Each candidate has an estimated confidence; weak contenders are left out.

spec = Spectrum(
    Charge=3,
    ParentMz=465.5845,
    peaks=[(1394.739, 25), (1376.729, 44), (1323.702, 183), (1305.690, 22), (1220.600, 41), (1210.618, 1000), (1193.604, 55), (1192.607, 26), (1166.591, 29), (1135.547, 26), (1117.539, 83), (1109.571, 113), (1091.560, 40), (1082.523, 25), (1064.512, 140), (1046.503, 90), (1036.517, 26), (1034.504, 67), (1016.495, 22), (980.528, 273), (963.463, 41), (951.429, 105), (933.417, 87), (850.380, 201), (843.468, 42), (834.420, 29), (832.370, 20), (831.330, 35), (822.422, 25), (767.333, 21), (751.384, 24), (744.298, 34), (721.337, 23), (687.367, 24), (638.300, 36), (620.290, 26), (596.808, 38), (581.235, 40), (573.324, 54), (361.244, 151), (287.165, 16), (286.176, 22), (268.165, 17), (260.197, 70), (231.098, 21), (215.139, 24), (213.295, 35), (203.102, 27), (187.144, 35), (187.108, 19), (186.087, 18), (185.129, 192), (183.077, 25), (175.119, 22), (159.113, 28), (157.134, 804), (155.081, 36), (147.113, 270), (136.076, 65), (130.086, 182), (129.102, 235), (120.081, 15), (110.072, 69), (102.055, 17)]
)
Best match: ALTEHRNPDTLK (prob. 99%)
Elemental formula: C59H99N19O20 | Cleavages seen: 10 of 11 | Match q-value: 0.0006 | Observed mass: 1393.732 Da | Order taken from the database: P8-D9
Interpreted peaks:
y1	147.113
y2	260.197
y3	361.244
y5	573.324
y5 2+	287.165
y6	687.367
y7	843.468
y8	980.528
y9	1109.571
y10	1210.618
y11	1323.702
b2	185.129
b3	286.176
b7	822.422
b9	1034.504
b10	1135.547
y1-H2O	129.102
y1-NH3	130.086
y9-H2O	1091.560
y10-H2O	1192.607
y10-H2O 2+	596.808
y11-H2O	1305.690
b3-H2O	268.165
b9-H2O	1016.495
b10-H2O	1117.539
a2	157.134
prec	1394.739
int. LT-CO	187.144
int. TE-CO	203.102
int. LT	215.139
int. TE	231.098
imm. E	102.055
imm. H	110.072

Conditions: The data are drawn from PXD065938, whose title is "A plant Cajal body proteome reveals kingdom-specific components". Species of origin: Nicotiana benthamiana. Recorded for this sample: material: leaf; extract: streptavidin-enriched biotinylated proteins; treatment: biotin labelling; method: Q Exactive HF, top7; pooled peak list. Cleavage enzyme: trypsin. Note that fragments of known charge are reported as if singly charged.